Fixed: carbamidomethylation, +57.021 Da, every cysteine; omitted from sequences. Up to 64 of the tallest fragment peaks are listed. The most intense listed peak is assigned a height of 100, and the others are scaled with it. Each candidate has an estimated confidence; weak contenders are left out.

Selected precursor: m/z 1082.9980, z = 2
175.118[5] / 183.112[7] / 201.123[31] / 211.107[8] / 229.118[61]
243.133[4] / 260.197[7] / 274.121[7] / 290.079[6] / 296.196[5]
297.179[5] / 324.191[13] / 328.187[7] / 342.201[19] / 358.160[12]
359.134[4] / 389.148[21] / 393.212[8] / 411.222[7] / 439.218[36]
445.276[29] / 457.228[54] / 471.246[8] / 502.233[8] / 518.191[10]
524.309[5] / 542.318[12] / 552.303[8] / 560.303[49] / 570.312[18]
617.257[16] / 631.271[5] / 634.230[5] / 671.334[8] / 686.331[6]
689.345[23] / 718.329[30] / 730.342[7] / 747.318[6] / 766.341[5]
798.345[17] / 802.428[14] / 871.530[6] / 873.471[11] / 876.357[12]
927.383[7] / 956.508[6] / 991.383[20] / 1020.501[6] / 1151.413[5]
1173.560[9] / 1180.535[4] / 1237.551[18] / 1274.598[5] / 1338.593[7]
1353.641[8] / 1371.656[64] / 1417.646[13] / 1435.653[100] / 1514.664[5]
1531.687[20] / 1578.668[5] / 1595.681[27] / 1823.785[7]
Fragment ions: 260.197 -> y2, 445.276 -> y4, 560.303 -> y5, 689.345 -> y6, 802.428 -> y7, 873.471 -> y8, 1020.501 -> y9, 1180.535 -> y10, 1237.551 -> y11, 1338.593 -> y12, 1435.653 -> y13, 718.329 -> y13++, 1595.681 -> y14, 798.345 -> y14++, 1823.785 -> y16, 229.118 -> b2, 342.201 -> b3, 457.228 -> b4, 570.312 -> b5, 730.342 -> b6, 671.334 -> y6-H2O, 956.508 -> y9-CH4SO, 1173.560 -> y11-CH4SO, 1274.598 -> y12-CH4SO, 1371.656 -> y13-CH4SO, 1417.646 -> y13-H2O, 686.331 -> y13-CH4SO++, 1531.687 -> y14-CH4SO, 1578.668 -> y14-NH3, 766.341 -> y14-CH4SO++, 211.107 -> b2-H2O, 324.191 -> b3-H2O, 439.218 -> b4-H2O, 552.303 -> b5-H2O, 201.123 -> a2, 542.318 -> a5, 243.133 -> int LE, 274.121 -> int LC, 328.187 -> int VID, 358.160 -> int LED, 389.148 -> int DLC, 502.233 -> int IDLC, 634.230 -> int PTGCM(ox)A
Proposed peptide: EVIDLCPTGCM(ox)ALEDGQLK
Match confidence: almost certain
Mods: oxidation on M11 | Chemical formula: C89H149N23O33S3 | Calculated monoisotopic mass: 2163.9850 Da | Error: -1.7 ppm | Bond coverage: 15 of 18 | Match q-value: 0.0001 | Stretches of unproven order: E1-V2, G16-Q17, L18-K19

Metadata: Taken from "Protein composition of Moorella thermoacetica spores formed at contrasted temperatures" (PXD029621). Species of origin: Moorella thermoacetica ATCC 39073. Sample conditions: strain: ATCC 39073; material: spores; treatment: sporulation at 55 °C; medium: meat liver agar; extract: total spore protein extract. Digestion: trypsin. Acquisition: HCD on Exactive Plus.